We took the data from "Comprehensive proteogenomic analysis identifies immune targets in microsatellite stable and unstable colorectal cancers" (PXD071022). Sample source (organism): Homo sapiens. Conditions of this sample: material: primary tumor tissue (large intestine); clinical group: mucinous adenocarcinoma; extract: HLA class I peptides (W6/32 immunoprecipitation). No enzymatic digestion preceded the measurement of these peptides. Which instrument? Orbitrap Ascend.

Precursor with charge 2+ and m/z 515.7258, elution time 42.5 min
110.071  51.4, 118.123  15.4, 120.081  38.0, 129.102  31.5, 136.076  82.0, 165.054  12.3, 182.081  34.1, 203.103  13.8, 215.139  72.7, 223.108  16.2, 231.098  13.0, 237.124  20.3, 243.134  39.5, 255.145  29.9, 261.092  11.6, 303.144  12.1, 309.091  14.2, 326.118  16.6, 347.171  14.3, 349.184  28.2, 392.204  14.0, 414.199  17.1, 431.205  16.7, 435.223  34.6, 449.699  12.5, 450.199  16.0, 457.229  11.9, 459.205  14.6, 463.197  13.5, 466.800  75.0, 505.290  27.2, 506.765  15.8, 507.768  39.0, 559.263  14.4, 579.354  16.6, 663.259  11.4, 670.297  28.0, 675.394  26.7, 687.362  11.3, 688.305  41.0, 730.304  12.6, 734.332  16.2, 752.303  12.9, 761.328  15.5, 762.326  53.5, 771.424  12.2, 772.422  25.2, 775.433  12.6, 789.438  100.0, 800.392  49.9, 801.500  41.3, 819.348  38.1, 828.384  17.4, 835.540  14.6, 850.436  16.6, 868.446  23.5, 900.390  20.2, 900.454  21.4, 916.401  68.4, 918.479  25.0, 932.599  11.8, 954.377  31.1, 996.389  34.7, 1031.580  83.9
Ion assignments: [(237.124, "y2 +FA"), (431.205, "y4 +GH"), (559.263, "y5 +Q"), (688.305, "y6 +E"), (819.348, "y7 +M"), (916.401, "y8 +P"), (670.297, "y6-H2O"), (449.699, "y8-H2O(2+)"), (326.118, "b3-NH3"), (110.071, "Imm-H"), (120.081, "Imm-F")]
Match: NPMEQGHFA, 99%
Calculated mass: 1029.4338 Da; Intensity explained: 19%; From protein: Histone acetyltransferase p300 (EP300, Q09472); Measured neutral mass: 1029.437 Da; Stretches of unproven order: G6-H7, F8-A9
Probable co-eluting peptide: LENGIIHHV/2 at m/z 516.29, with b2 243.134, y2 255.145, y3 392.204, b4 414.199, y4 505.290, y6 675.394, y7 789.438, y8 918.479